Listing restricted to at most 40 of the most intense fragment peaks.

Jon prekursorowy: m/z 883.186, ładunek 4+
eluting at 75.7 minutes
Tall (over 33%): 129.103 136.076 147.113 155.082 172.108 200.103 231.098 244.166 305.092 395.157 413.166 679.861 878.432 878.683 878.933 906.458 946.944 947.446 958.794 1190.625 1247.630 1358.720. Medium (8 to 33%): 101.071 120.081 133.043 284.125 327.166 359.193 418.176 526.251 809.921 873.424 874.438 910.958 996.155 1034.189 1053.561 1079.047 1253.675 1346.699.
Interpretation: QATEILNEYFYSHLSNPYPSEEAKEELAKK via the M+1 peak, about even
Precursor neutral mass: 3528.715 Da (M+1 peak)
Ion assignments:
147.113,y1
1358.720,y12
679.861,y12^2
809.921,y14^2
1079.047,y19^2
996.155,y25^3
200.103,b2
129.103,y1-18
284.125,b3-17
413.166,b4-17
526.251,b5-17
946.944,b16-18^2
947.446,b16-17^2
101.071,a1
172.108,a2
878.432,prec-18^4
878.683,prec-17^4
231.098,int(TE)
120.081,immonium F
136.076,immonium Y
878.933,prec-17^4 iso1

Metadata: Sample organism: Homo sapiens. Sample details: material: kidney tissue; method: LC-MS/MS, Q Exactive HF. The protein sample was treated with trypsin for digestion. Fragmentation mode: HCD.